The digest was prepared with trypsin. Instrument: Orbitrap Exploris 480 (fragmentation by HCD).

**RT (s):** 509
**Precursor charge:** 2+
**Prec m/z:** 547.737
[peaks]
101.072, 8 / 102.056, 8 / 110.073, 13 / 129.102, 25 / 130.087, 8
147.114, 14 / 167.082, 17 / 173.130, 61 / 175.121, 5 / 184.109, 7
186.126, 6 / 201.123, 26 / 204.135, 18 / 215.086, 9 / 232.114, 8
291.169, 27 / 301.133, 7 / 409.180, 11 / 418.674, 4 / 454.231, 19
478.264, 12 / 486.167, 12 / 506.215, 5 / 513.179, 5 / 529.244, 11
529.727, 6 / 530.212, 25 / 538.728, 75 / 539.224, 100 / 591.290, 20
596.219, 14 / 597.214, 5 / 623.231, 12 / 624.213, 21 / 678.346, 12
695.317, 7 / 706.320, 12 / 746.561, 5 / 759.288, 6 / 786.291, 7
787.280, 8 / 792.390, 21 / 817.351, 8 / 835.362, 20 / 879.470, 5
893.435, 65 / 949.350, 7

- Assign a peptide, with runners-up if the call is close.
  1. QMEDHYSGK (99%)

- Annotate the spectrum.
  539.224 = precursor-NH3²⁺, 538.728 = precursor-H2O²⁺, 291.169 = y3, 129.102 = y1-H2O, 624.213 = b5-NH3, 835.362 = y7, 591.290 = y5, 454.231 = y4, 204.135 = y2, 147.114 = y1, 110.073 = Imm-H, 486.167 = b4-H2O, 623.231 = b5-H2O, 706.320 = y6, 409.180 = y7-H2O²⁺, 130.087 = y1-NH3, 101.072 = a1, 232.114 = a2, 817.351 = y7-H2O, 787.280 = b6-NH3, 102.056 = Imm-E, 301.133 = internal-HY, 786.291 = b6-H2O, 186.126 = y2-H2O, 513.179 = internal-MEDH
Looks chimeric with: TVTNEATTTR [z=2] - 175.121 = y1, 201.123 = b2, 478.264 = y4, 678.346 = y6, 792.390 = y7, 893.435 = y8